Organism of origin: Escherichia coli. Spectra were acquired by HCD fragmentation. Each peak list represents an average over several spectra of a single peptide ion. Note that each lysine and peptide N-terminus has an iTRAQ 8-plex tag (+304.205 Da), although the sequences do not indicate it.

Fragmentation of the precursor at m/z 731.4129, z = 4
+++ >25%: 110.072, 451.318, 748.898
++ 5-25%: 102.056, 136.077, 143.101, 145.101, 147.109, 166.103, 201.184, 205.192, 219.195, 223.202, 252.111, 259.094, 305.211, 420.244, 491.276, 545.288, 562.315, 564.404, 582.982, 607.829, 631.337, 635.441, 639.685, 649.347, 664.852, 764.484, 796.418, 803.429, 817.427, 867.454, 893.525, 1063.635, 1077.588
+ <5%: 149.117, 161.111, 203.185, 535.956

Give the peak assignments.
  451.318 y1 +K
  564.404 y2 +L
  635.441 y3 +A
  764.484 y4 +E
  893.525 y5 +E
  1063.635 y7 +GI
  420.244 b1 +D
  491.276 b2 +A
  562.315 b3 +A
  649.347 b4 +S
  796.418 b5 +F
  867.454 b6 +A
  1077.588 b8 +PL
  607.829 b9^2 +H
  664.852 b10^2 +N
  748.898 b12^2 +PA
  817.427 b13^2 +H
  545.288 b13^3
  582.982 b14^3 +L
  639.685 b16^3 +IG
  631.337 b4-18
  252.111 int HN
  259.094 int EE
  102.056 E immonium
  110.072 H immonium
  305.211 cleaved tag

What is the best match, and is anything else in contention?
DAASFAPLHNPAHLIGIEEALK
Estimated confidence: almost certain, 99%
Lower-ranked matches: none

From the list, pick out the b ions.
b1, b2, b3, b4, b5, b6, b8, b9, b10, b12, b13, b14 and b16.

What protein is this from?
Acetate kinase (ackA, P0A6A3), residues 115 to 136.